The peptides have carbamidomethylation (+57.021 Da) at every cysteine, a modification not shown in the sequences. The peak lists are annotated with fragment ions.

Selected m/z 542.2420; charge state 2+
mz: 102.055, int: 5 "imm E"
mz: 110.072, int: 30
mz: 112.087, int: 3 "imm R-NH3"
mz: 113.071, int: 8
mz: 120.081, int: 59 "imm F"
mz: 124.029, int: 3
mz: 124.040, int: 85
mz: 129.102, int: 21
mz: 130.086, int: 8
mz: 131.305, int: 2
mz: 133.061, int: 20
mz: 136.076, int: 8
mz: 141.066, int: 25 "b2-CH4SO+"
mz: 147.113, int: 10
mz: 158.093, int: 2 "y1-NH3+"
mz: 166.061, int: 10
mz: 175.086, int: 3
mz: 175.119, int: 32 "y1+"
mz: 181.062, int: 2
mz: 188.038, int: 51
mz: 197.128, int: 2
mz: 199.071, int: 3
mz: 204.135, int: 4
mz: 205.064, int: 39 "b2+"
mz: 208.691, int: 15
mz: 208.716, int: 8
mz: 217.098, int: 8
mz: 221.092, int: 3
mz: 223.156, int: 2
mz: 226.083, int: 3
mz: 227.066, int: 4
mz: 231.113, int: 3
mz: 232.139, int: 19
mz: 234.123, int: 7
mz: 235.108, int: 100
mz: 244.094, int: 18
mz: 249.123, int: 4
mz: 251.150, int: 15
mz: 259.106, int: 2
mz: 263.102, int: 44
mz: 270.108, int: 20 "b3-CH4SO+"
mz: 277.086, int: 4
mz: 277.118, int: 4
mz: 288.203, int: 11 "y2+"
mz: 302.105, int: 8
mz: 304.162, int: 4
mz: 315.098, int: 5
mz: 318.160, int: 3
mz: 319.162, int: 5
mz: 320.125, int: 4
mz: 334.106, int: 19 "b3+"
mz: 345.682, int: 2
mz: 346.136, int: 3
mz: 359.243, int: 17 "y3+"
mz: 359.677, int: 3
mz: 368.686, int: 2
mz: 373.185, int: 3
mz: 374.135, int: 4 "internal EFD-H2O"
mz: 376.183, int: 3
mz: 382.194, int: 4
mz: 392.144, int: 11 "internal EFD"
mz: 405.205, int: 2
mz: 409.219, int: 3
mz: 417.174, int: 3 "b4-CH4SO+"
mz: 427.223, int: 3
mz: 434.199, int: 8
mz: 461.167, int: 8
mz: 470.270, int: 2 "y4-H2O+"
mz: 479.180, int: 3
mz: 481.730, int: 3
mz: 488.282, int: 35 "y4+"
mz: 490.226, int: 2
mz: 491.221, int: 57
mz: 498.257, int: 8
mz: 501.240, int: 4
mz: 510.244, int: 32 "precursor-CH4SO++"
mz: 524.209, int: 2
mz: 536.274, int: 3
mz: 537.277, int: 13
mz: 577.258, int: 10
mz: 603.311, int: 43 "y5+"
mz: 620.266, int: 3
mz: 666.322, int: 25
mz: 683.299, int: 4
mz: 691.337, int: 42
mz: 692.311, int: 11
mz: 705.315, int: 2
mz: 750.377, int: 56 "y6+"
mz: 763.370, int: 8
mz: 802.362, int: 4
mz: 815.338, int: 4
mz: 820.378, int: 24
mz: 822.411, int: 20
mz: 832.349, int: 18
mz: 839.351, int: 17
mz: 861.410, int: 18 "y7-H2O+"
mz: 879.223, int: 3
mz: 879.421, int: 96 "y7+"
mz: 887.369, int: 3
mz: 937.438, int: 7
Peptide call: GM[+15.9949]EFDEAIR
How sure: 99%
Modifications: oxidation on M2 | Formula: C45H70N12O17S | Calculated monoisotopic mass: 1082.4703 Da | Precursor error: -0.7 ppm | Share of listed intensity explained: 37%

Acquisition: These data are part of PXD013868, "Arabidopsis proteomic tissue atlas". Organism: Arabidopsis thaliana. Protease used: trypsin. The instrument was Q Exactive HF, and the fragmentation method was HCD.